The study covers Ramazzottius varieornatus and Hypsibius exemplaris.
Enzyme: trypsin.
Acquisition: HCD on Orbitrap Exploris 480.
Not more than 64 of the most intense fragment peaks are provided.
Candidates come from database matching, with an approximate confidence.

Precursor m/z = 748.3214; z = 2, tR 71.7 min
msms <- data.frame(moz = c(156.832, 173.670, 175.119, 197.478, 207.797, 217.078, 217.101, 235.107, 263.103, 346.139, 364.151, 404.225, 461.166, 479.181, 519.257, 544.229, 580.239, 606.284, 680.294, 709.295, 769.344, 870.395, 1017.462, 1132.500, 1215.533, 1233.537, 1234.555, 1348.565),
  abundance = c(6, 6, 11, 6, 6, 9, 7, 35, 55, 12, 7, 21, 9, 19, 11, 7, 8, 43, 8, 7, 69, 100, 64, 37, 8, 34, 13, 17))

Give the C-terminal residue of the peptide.
It is arginine (R).

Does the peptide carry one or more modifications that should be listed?
No modifications to list.

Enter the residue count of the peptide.
Residues: 12.

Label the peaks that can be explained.
175.119 [y1], 404.225 [y3], 519.257 [y4], 606.284 [y5], 769.344 [y6], 870.395 [y7], 1017.462 [y8], 1132.500 [y9], 1233.537 [y10], 1348.565 [y11], 263.103 [b2], 364.151 [b3], 479.181 [b4], 1215.533 [y10-18], 346.139 [b3-18], 461.166 [b4-18], 235.107 [a2]

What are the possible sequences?
1) FDTDFTYSDTQR (confident, 99%)

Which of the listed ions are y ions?
y1, y3, y4, y5, y6, y7, y8, y9, y10 and y11.